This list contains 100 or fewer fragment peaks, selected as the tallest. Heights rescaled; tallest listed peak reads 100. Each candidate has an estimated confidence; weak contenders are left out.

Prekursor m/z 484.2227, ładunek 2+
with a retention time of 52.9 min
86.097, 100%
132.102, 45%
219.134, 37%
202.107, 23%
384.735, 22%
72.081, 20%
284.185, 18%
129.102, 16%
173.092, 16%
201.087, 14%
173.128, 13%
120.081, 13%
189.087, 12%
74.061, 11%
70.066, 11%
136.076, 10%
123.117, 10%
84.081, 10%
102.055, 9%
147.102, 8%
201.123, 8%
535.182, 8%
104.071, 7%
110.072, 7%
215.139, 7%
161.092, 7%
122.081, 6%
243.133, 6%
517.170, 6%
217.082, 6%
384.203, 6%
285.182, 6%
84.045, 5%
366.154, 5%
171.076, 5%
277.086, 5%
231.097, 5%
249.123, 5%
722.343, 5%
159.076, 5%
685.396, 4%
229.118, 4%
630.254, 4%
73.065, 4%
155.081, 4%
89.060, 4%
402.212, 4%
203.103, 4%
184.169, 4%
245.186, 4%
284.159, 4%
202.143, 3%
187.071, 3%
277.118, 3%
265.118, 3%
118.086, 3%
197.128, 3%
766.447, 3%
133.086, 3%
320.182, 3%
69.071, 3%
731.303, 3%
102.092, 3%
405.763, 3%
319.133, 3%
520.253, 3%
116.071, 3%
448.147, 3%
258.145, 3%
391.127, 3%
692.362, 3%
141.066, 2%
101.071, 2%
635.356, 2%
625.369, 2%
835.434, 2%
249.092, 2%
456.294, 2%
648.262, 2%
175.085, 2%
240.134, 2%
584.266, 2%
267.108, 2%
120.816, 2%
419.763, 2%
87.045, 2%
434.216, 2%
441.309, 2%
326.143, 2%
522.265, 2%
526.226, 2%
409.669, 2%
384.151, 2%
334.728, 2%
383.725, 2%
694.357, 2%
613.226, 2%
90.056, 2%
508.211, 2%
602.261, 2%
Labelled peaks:
- 132.102: y1 +I
- 219.134: y2 +S
- 320.182: y3 +T
- 277.086: b2 +M(ox)E
- 391.127: b3 +N
- 448.147: b4 +G
- 535.182: b5 +S
- 648.262: b6 +I
- 201.123: y2-H2O
- 384.151: b4-CH4SO
- 517.170: b5-H2O
- 584.266: b6-CH4SO
- 630.254: b6-H2O
- 731.303: b7-H2O
- 249.092: a2
- 240.134: internal GSI-H2O
- 258.145: internal GSI
- 74.061: immonium T
- 84.045: immonium E-H2O
- 86.097: immonium L/I
- 102.055: immonium E
Proposed peptide: M(ox)ENGSITSI
Match confidence: high, 99%
Modifications: oxidation on M1 | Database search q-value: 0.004 | Protein: Translation initiation factor eIF2B subunit gamma (EIF2B3, Q9NR50) | Protein positions: 216-224 | Taxon: Homo sapiens

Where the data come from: Sample from Homo sapiens. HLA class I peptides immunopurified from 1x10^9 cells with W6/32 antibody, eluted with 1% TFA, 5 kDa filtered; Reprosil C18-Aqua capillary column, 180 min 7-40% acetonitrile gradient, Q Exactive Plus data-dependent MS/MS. Keep in mind that nobody digested this sample with a protease before measuring it. Fragmentation: HCD.